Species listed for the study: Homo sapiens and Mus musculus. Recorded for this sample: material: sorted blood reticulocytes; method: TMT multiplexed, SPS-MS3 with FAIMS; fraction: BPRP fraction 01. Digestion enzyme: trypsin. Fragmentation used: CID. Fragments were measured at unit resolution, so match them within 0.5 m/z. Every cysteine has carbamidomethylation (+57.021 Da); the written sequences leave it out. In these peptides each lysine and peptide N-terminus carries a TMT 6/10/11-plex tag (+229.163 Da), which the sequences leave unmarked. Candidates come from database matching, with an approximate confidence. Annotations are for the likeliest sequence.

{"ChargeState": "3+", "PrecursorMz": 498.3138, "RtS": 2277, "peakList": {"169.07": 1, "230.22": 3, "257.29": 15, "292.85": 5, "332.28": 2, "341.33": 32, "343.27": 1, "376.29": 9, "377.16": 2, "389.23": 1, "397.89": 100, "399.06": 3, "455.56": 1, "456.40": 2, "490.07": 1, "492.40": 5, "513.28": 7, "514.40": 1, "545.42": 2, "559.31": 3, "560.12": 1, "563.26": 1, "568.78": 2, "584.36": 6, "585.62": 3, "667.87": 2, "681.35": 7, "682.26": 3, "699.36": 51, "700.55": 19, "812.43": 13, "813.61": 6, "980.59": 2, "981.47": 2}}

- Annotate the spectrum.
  [(257.29, "y2^2+"), (341.33, "y4^2+"), (376.29, "y1"), (377.16, "y1 isotope"), (397.89, "y5^2+"), (456.40, "b2"), (492.40, "precursor-H2O^3+"), (513.28, "y2"), (514.40, "y2 isotope"), (559.31, "b8^2+"), (699.36, "b4"), (700.55, "b4 isotope"), (812.43, "b5"), (813.61, "b5 isotope"), (980.59, "b7")]

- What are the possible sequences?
  #1 LLQDLPAHK, confident